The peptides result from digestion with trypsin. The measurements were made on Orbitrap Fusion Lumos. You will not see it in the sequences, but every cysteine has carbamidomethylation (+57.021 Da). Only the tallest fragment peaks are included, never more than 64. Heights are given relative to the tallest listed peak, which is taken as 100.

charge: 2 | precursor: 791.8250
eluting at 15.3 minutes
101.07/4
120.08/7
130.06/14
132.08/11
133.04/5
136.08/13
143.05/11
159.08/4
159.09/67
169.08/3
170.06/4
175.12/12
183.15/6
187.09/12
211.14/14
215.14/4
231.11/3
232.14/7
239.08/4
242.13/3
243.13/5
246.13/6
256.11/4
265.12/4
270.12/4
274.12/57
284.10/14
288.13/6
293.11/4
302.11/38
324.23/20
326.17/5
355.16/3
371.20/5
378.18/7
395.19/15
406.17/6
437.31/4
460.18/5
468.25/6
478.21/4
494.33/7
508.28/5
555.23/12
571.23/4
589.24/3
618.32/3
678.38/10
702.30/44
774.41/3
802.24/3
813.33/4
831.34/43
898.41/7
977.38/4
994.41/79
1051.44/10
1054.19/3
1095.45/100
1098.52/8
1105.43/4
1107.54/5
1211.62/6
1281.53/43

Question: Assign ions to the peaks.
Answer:
120.08 → imm. F
133.04 → imm. C(cam)
136.08 → imm. Y
159.09 → imm. W
175.12 → y1+
232.14 → y2+
265.12 → int TY
270.12 → int WT-H2O
274.12 → a2+
284.10 → b2-H2O+
288.13 → int WT
293.11 → int YE
302.11 → b2+
378.18 → y3-NH3+
555.23 → y4+
571.23 → b4-H2O+
589.24 → b4+
702.30 → y5+
831.34 → y6+
977.38 → y7-NH3+
994.41 → y7+
1095.45 → y8+
1281.53 → y9+

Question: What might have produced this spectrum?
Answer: DWWTYEFCYGR (99%)

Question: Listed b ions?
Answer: b2 and b4.

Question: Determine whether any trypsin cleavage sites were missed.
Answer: None.

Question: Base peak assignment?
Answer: m/z 1095.45, ion y8+, the last 8 residues (TYEFCYGR), charge 1+.